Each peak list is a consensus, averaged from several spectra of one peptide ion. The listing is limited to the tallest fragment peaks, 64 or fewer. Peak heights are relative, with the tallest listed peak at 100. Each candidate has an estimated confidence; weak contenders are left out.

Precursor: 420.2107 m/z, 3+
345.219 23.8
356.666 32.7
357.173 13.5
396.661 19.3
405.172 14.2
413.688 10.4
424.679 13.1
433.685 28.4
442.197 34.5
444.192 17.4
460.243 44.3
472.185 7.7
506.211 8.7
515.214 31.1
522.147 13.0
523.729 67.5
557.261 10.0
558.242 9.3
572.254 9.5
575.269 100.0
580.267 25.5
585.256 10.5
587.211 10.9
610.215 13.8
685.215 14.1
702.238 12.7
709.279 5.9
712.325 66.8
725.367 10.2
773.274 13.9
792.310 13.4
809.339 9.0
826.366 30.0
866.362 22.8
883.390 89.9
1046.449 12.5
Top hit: VLYGNHDDAVR, probability 0.99
Chemical formula: C54H83N17O18; Bonds covered: 8 of 10
Annotated peaks: 345.219 is y3 | 356.666 is y6²⁺ | 357.173 is y6²⁺ M+1 | 405.172 is y7-NH3²⁺ | 413.688 is y7²⁺ | 433.685 is y8-NH3²⁺ | 442.197 is y8²⁺ | 460.243 is y4 | 472.185 is int YGNH | 515.214 is y9-NH3²⁺ | 523.729 is y9²⁺ | 557.261 is y5-H2O | 558.242 is y5-NH3 | 575.269 is y5 | 580.267 is y10²⁺ | 712.325 is y6 | 809.339 is y7-NH3 | 826.366 is y7 | 866.362 is y8-NH3 | 883.390 is y8 | 1046.449 is y9

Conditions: Sample organism: Zea mays. Fragmentation method: CID.